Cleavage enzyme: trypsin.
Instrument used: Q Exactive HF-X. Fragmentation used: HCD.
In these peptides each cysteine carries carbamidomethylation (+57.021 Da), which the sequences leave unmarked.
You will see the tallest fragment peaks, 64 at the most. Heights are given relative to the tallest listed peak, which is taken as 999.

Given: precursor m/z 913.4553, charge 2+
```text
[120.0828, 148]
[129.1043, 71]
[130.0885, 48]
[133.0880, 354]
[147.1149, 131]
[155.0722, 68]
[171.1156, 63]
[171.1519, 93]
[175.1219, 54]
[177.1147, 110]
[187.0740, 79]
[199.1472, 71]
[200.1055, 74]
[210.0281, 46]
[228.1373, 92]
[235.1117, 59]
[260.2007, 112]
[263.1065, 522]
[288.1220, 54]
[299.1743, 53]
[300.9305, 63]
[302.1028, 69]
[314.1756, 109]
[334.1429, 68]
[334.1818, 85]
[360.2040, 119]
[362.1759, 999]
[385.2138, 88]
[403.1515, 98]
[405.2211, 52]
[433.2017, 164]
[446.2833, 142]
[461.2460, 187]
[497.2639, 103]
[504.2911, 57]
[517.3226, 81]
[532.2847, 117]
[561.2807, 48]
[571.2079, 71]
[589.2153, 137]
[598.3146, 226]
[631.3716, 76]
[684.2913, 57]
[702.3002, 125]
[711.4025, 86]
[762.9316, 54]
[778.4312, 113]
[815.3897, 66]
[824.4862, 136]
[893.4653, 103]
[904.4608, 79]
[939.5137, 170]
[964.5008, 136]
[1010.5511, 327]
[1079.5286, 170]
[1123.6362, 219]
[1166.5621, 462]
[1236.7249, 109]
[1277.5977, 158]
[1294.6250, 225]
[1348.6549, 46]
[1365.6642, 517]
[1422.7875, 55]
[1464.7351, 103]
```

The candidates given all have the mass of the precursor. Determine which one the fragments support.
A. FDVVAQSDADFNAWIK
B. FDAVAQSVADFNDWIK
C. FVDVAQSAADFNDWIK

A
Matched b and y ions by option: 16 for A, 6 for B and 11 for C.

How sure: firm, 99%
Interpreted peaks: 362.1759 (b3) | 263.1065 (b2) | 1365.6642 (y12) | 1166.5621 (y10) | 1294.6250 (y11) | 461.2460 (b4) | 1079.5286 (y9) | 1277.5977 (y11-17) | 120.0828 (imm(F)) | 446.2833 (y3) | 964.5008 (y8) | 147.1149 (y1) | 532.2847 (b5) | 778.4312 (y6) | 260.2007 (y2) | 314.1756 (int DVV) | 1464.7351 (y13) | 893.4653 (y7) | 171.1519 (int VV-28) | 385.2138 (int DVVA) | 334.1818 (a3) | 517.3226 (y4) | 631.3716 (y5) | 200.1055 (int AQ) | 129.1043 (y1-18) | 199.1472 (int VV) | 334.1429 (int ADF) | 171.1156 (int VA) | 235.1117 (a2) | 504.2911 (a5) | 299.1743 (int VAQ) | 130.0885 (y1-17)
Another precursor seems to contribute: DADTGELLADLITHGQR [z=2] - 175.1219 (y1) | 187.0740 (b2) | 302.1028 (b3) | 360.2040 (y3) | 403.1515 (b4) | 497.2639 (y4) | 589.2153 (b6) | 598.3146 (y5) | 702.3002 (b7) | 711.4025 (y6) | 815.3897 (b8) | 824.4862 (y7) | 939.5137 (y8) | 1010.5511 (y9) | 1123.6362 (y10) | 1236.7249 (y11) | 1422.7875 (y13)